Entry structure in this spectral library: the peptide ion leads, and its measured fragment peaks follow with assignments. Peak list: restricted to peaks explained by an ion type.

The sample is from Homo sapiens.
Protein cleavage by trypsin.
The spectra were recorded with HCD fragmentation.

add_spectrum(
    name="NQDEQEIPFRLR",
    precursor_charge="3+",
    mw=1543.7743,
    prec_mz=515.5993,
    ms2={101.07: (123, "imm Q"), 102.06: (130, "imm E"), 112.09: (58, "imm R-NH3"), 120.08: (158, "imm F"), 175.12: (369, "y1+"), 217.08: (82, "int. DE-CO"), 226.08: (260, "b2-NH3+"), 227.07: (62, "int. DE-H2O"), 240.10: (164, "int. EQ-H2O"), 243.11: (140, "b2+"), 245.08: (122, "int. DE"), 258.11: (160, "int. EQ"), 288.20: (82, "y2+"), 336.20: (148, "y5-NH3++"), 344.72: (983, "y5++"), 355.12: (71, "int. QDE-H2O"), 373.13: (92, "int. QDE"), 401.23: (63, "int. PFR"), 401.26: (709, "y6++"), 456.77: (151, "y7-H2O++"), 465.78: (374, "y7++"), 502.18: (106, "int. DEQE"), 520.80: (68, "y8-H2O++"), 521.30: (354, "y8-NH3++"), 529.81: (646, "y8++"), 574.35: (75, "y4-NH3+"), 585.32: (498, "y9-H2O++"), 594.33: (919, "y9++"), 643.34: (78, "y10-NH3++"), 651.84: (999, "y10++"), 671.40: (781, "y5-NH3+"), 688.42: (367, "y5+"), 707.36: (196, "y11-NH3++"), 715.87: (84, "y11++"), 784.48: (104, "y6-NH3+"), 801.51: (78, "y6+"), 913.53: (108, "y7-NH3+")}
)
Match confidence: confident, 99%

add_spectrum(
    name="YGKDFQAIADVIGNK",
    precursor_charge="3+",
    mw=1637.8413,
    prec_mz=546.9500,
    ms2={120.08: (457, "imm F"), 129.10: (392, "y1-H2O+"), 136.08: (439, "imm Y"), 147.11: (67, "y1+"), 186.12: (70, "int. GK"), 261.16: (104, "y2+"), 263.10: (57, "int. DF"), 286.14: (96, "int. ADV"), 301.15: (68, "y3-NH3+"), 318.18: (475, "y3+"), 431.26: (320, "y4+"), 464.21: (82, "b4+"), 530.33: (318, "y5+"), 645.36: (374, "y6+"), 716.39: (999, "y7+"), 739.34: (124, "b6+"), 793.36: (243, "b7-NH3+"), 810.37: (350, "b7+")}
)
Match confidence: probable, 90%